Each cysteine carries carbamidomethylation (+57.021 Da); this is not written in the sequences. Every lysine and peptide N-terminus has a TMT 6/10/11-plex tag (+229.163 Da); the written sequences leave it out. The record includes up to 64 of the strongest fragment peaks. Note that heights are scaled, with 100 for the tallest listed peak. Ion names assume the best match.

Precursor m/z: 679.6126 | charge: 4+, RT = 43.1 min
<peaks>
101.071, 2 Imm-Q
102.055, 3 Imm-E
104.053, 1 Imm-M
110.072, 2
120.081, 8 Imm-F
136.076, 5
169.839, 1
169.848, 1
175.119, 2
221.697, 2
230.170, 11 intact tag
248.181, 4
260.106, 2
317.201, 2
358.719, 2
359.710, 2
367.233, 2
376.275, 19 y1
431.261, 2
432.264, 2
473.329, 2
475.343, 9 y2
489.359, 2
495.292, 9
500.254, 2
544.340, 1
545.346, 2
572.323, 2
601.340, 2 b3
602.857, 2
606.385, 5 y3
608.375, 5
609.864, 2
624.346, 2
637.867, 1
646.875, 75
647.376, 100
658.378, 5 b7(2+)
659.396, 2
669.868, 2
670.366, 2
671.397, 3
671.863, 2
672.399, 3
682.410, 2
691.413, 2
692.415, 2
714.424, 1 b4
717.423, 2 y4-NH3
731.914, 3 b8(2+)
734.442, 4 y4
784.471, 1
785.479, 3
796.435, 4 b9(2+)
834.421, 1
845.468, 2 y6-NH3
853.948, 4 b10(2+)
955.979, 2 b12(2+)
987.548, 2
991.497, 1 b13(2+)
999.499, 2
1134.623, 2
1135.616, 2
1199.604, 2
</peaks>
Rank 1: EIELEDKFEN(+0.98)M(+15.99)GAQMVK
How sure: firm, 98%
Theoretical neutral mass: 2714.4115 Da; Precursor mass error: +3.6 ppm; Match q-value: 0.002; Protein's organism: Oceanidesulfovibrio marinus; Measured neutral mass: 2714.421 Da; Stretches of unproven order: E1-E3, E5-K7, M11-G12

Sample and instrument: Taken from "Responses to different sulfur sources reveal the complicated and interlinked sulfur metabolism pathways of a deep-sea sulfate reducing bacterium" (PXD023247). Source species: Oceanidesulfovibrio marinus. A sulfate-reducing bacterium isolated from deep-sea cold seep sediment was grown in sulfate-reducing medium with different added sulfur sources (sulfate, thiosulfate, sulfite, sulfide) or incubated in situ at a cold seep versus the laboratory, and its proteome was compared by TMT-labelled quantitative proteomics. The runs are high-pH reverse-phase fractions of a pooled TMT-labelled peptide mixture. The sample: run type: fraction series; strain: CS1; material: cells. For digestion, trypsin was used. Fragmentation was carried out by HCD, with Q Exactive Plus as the instrument.